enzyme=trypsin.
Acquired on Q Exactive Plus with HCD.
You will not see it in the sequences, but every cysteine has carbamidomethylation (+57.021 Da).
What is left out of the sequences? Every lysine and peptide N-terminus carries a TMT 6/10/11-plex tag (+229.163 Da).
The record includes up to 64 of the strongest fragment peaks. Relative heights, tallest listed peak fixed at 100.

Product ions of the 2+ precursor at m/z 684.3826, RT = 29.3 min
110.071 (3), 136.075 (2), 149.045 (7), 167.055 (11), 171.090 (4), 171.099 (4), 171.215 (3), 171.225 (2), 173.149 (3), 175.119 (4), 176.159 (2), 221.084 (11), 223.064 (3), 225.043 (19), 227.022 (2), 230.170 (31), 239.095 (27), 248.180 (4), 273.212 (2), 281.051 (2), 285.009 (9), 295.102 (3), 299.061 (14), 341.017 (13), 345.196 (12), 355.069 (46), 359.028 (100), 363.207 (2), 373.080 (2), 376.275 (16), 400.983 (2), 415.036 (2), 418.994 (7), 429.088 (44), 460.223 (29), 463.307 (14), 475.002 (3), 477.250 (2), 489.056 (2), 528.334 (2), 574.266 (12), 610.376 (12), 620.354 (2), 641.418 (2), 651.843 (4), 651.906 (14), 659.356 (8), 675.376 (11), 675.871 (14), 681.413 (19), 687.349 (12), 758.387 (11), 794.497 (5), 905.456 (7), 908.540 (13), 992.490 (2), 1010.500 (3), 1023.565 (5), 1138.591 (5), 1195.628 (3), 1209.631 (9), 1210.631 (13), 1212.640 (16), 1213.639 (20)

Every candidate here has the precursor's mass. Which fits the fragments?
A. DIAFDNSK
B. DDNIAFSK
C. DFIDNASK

Answer B: DDNIAFSK.

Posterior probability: 0.99
Ions assigned: y1 +K (376.28), y2 +S (463.31), y3 +F (610.38), y4 +A (681.41), y5 +I (794.50), y6 +N (908.54), y7 +D (1023.57), b1 +D (345.20), b2 +D (460.22), b3 +N (574.27), b4 +I (687.35), b5 +A (758.39), b6 +F (905.46), b7 +S (992.49), a4 (659.36), parent-H2O²⁺ (675.38), parent-NH3²⁺ (675.87), tag ion (230.17)